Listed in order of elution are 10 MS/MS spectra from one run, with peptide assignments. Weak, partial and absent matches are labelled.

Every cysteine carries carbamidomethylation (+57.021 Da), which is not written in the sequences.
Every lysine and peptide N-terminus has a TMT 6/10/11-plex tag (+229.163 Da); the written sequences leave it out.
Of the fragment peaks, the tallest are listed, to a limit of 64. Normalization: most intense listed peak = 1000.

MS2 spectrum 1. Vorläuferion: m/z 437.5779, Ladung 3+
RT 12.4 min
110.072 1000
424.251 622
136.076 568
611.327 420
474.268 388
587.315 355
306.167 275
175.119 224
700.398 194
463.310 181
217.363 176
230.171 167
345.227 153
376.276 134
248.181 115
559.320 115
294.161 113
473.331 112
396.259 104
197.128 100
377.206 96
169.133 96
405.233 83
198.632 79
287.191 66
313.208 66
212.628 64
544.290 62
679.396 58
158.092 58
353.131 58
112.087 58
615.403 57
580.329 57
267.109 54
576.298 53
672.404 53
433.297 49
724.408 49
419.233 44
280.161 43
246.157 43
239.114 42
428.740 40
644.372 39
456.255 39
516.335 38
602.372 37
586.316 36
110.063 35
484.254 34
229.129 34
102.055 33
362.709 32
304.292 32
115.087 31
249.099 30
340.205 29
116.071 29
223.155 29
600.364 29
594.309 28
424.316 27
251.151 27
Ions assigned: y1 175.119, y2 246.157, y3 345.227, y4 474.268, y5 611.327, y5++ 306.167, y6 724.408, y6++ 362.709, b1 287.191, b2 424.251, b2++ 212.628, b3 587.315, b3++ 294.161, b4 700.398, b5++ 419.233, y1-NH3 158.092, y2-NH3 229.129, y4-H2O 456.255, a2 396.259, a3 559.320, a4 672.404, int(LH-CO) 223.155, int(HE-CO) 239.114, int(HE-H2O) 249.099, int(LH) 251.151, int(HE) 267.109, imm(E) 102.055, imm(H) 110.072, imm(R-NH3) 112.087, imm(Y) 136.076, cleaved tag 230.171
Top candidate: GHYLHEVAR [very strong, 99%]
Modifications: only the fixed ones; Elemental formula: C56[13C]4H92N17[15N]O15; Matched intensity: 72%; Bond coverage: 8 of 8; Residues whose order the peaks leave open: none

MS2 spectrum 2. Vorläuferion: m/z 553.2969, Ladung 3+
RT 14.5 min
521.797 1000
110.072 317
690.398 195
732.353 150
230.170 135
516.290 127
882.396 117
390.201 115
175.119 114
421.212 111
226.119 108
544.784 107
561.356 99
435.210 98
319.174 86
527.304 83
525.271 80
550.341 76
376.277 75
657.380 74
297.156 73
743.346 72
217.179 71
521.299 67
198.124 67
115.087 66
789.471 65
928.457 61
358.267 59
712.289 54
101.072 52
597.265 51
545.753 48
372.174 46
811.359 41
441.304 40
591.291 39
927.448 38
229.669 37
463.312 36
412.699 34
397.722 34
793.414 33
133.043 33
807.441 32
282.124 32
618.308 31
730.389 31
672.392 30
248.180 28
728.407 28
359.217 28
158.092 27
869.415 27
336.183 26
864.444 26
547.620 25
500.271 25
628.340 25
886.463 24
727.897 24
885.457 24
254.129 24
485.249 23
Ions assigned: y1 376.277, y3 561.356, y4 690.398, y5 789.471, b3 618.308, b4 732.353, b5 869.415, b5++ 435.210, y1-H2O 358.267, y4-H2O 672.392, p-NH3+++ 547.620, imm(Q) 101.072, imm(H) 110.072, cleaved tag 230.170
Top candidate: GW[+15.9949]ENHVEGQK [moderate, 70%]

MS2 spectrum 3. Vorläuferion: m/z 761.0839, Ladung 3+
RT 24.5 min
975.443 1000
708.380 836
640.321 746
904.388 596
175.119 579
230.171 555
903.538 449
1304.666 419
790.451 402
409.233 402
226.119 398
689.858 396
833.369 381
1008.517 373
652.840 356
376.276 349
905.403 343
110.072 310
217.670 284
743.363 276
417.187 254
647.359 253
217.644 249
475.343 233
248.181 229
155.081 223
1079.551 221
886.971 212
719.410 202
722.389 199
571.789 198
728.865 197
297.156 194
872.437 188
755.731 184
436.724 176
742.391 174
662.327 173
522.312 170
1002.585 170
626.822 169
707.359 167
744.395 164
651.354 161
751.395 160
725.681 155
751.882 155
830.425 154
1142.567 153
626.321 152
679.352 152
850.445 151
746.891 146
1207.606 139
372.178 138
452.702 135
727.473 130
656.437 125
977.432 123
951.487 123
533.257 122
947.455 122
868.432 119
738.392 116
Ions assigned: y1 376.276, y2 475.343, y4 719.410, y5 790.451, y6 903.538, y7 1002.585, b5 872.437, b5++ 436.724, b9 1142.567, b9++ 571.789, b10++ 640.321, b11++ 689.858, imm(H) 110.072, cleaved tag 230.171
Top candidate: RNEQN[+0.9840]GAAAHVIAEDVK [moderate, 80%]; else RN[+0.9840]EQNGAAAHVIAEDVK [very weak, 15%]
The site of the modification is ambiguous.

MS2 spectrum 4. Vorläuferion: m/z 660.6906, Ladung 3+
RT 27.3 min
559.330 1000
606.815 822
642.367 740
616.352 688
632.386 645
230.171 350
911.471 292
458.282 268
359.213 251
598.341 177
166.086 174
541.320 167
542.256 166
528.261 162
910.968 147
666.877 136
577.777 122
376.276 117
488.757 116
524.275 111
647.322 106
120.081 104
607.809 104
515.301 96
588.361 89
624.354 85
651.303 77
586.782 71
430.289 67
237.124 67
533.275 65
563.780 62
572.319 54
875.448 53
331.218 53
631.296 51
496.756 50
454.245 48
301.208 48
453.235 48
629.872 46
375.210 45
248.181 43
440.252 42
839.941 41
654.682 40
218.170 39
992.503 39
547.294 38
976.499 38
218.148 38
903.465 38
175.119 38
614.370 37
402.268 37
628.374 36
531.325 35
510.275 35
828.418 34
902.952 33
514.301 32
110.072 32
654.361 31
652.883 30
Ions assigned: y1 376.276, y4 828.418, y6++ 666.877, y10++ 839.941, b1 301.208, b5 647.322, p-H2O+++ 654.361, p-NH3+++ 654.682, imm(F) 120.081, cleaved tag 230.171
Top candidate: ASGSDKFCYEK isolated at M+1 [very weak, 25%]

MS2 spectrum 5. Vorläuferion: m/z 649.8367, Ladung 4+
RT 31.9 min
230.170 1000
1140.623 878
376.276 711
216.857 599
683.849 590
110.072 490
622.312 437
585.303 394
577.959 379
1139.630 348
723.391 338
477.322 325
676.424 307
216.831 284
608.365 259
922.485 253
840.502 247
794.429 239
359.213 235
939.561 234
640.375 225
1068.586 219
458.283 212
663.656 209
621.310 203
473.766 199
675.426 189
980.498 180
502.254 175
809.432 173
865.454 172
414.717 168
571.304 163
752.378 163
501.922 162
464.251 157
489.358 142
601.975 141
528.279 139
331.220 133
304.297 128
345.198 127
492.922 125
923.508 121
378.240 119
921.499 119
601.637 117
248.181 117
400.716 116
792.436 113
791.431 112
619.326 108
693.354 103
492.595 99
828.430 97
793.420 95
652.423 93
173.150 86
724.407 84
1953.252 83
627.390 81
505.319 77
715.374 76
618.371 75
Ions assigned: y1 376.276, y2 477.322, y3 608.365, y4 723.391, y5 794.429, y7 980.498, b1 345.198, b4++ 473.766, b6++ 619.326, b7++ 683.849, b8++ 752.378, b8+++ 501.922, b10+++ 577.959, b11+++ 601.637, b13+++ 663.656, imm(H) 110.072, cleaved tag 230.170, b8+++ isotope 502.254, b11+++ isotope 601.975
Top candidate: N[+0.9840]KEDQYEHLDAADMTK [very strong, 99%]
Modifications: deamidation on N1; Elemental formula: C103[13C]12H181N24[15N]3O38S; Matched intensity: 41%; Bond coverage: 12 of 15; Residues whose order the peaks leave open: K2-D4, Q5-Y6

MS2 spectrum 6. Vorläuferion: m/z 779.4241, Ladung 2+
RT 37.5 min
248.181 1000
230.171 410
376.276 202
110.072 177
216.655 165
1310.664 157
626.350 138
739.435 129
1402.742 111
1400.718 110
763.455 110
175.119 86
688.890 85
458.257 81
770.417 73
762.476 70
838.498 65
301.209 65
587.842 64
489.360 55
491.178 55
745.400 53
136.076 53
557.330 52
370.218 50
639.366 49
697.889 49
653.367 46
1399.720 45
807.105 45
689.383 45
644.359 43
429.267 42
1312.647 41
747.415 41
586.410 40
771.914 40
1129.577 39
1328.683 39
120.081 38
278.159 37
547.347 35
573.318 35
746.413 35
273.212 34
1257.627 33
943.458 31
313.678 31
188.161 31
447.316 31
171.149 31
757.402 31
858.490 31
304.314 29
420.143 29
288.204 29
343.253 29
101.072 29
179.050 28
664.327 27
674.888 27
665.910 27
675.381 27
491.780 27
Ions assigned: y1 376.276, y3 547.347, y11 1129.577, y13 1257.627, b1 301.209, b3 429.267, b5 557.330, b7-H2O 653.367, a1 273.212, p-H2O++ 770.417, cleaved tag 230.171
Top candidate: AGAAGGGGADPGNK [very weak, 25%]

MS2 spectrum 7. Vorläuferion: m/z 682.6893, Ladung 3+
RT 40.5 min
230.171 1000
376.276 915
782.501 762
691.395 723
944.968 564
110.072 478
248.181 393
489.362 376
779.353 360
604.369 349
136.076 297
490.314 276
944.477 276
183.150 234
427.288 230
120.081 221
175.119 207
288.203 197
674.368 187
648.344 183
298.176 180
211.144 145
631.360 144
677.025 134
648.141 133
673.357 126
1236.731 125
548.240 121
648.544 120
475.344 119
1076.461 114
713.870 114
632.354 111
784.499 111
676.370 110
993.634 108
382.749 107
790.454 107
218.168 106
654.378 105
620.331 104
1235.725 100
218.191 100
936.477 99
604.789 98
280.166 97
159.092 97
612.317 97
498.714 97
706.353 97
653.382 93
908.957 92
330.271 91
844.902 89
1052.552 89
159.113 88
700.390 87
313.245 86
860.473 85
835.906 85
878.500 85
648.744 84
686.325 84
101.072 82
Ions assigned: no assignments
Top candidate: unassigned

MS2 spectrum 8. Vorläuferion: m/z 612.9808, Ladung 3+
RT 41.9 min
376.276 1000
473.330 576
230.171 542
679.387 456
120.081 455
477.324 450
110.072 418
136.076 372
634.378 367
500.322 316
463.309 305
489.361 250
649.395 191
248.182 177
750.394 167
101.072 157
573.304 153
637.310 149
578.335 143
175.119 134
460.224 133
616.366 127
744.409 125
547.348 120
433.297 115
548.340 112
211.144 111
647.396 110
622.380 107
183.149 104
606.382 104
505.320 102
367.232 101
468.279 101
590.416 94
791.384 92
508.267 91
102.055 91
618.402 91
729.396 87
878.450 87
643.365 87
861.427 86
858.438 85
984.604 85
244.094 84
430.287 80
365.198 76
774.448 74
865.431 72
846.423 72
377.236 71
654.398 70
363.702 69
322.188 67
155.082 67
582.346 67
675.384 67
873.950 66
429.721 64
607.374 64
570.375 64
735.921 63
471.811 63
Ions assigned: y1 175.119, y2 322.188, y3 508.267, y4 637.310, y5 750.394, y6 878.450, b1 367.232, b2 468.279, b4 729.396, b4++ 365.198, b5 858.438, b5++ 429.721, y6-NH3 861.427, imm(Q) 101.072, imm(E) 102.055, imm(H) 110.072, imm(F) 120.081, cleaved tag 230.171
Top candidate: HTFNETQIEWFR [very strong, 99%]
Modifications: only the fixed ones; Elemental formula: C82[13C]4H122N21[15N]O23; Matched intensity: 28%; Bond coverage: 10 of 11; Residues whose order the peaks leave open: F3-N4

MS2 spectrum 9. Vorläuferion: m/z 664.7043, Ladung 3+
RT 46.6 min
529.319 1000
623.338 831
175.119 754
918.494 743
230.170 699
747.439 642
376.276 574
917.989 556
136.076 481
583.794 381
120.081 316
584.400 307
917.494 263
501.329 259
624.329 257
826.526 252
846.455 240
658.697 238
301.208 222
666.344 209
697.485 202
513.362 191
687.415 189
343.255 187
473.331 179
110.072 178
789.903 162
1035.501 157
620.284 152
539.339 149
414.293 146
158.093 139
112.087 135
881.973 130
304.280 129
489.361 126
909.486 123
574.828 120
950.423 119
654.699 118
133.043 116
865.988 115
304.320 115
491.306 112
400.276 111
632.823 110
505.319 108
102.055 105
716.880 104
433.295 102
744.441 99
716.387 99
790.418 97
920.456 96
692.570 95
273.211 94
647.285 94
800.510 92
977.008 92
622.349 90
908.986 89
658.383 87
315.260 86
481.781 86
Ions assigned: y1 175.119, y7 747.439, y11++ 583.794, y16++ 846.455, b1 301.208, b2 414.293, b3 513.362, b4 584.400, b5 697.485, b6 826.526, y1-NH3 158.093, a1 273.211, p-H2O+++ 658.697, imm(E) 102.055, imm(R-NH3) 112.087, cleaved tag 230.170
Top candidate: AIVAIENPADVSVISSR and a sodium ion in place of a proton (+21.982 Da), position not fixed by the fragments [strong, 90%]

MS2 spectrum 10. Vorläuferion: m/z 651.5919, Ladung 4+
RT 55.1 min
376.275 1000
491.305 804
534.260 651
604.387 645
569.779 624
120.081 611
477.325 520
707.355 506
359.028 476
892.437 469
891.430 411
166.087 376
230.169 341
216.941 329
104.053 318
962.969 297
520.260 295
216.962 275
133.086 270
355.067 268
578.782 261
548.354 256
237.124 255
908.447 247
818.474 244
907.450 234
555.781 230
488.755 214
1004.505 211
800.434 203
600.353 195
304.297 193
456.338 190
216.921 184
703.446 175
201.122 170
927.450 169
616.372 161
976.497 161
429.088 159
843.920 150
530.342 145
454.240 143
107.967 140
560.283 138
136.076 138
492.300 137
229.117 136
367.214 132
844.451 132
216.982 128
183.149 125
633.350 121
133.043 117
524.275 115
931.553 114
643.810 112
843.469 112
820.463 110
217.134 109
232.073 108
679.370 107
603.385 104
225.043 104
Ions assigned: y1 376.275, y2 477.325, y3 548.354, y14++ 843.920, b3 560.283, b4 707.355, y3-H2O 530.342, y5-NH3++ 367.214, imm(M) 104.053, imm(F) 120.081, cleaved tag 230.169
Top candidate: QDSFPISLEQAVTDAAMATK, carrying a sodium ion in place of a proton (+21.982 Da) at an undetermined site [weak, 40%]

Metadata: Sample organism: Rattus norvegicus. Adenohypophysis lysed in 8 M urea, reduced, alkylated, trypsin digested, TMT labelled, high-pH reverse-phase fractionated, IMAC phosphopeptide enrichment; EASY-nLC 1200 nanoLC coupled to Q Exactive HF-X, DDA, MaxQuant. The enzyme used for digestion was trypsin. Fragmentation was done with HCD.